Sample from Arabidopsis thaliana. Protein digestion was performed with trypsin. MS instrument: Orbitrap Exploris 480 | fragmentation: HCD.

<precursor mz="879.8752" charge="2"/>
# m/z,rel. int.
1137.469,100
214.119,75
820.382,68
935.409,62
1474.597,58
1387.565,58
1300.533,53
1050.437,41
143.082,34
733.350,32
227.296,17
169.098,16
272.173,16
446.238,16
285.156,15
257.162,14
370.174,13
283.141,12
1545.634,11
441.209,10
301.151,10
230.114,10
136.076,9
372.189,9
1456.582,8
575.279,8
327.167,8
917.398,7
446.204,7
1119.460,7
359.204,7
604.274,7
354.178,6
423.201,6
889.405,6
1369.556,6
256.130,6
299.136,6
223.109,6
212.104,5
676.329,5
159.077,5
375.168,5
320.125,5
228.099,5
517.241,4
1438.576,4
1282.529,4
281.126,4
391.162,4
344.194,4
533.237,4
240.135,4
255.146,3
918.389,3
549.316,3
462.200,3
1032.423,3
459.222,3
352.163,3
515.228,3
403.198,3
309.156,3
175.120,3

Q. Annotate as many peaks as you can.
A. 175.120 [y1 +R] | 272.173 [y2 +P] | 359.204 [y3 +S] | 446.238 [y4 +S] | 575.279 [y5 +E] | 676.329 [y6 +T] | 733.350 [y7 +G] | 820.382 [y8 +S] | 935.409 [y9 +N(deam)] | 1050.437 [y10 +D] | 1137.469 [y11 +S] | 1300.533 [y12 +Y] | 1387.565 [y13 +S] | 1474.597 [y14 +S] | 1545.634 [y15 +A] | 143.082 [b2 +AA] | 214.119 [b3 +A] | 285.156 [b4 +A] | 372.189 [b5 +S] | 459.222 [b6 +S] | 255.146 [y2-NH3] | 917.398 [y9-H2O] | 918.389 [y9-NH3] | 1032.423 [y10-H2O] | 1119.460 [y11-H2O] | 1282.529 [y12-H2O] | 1369.556 [y13-H2O] | 1456.582 [y14-H2O] | 354.178 [b5-H2O] | 441.209 [b6-H2O] | 604.274 [b7-H2O] | 257.162 [a4] | 344.194 [a5] | 159.077 [AS internal] | 212.104 [AAS-H2O internal] | 230.114 [AAS internal] | 301.151 [AAAS internal] | 136.076 [imm Y]

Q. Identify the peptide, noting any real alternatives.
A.
1) AAAASSYSDN(deam)SGTESSPR: 0.99

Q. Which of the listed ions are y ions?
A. y1, y2, y3, y4, y5, y6, y7, y8, y9, y10, y11, y12, y13, y14 and y15.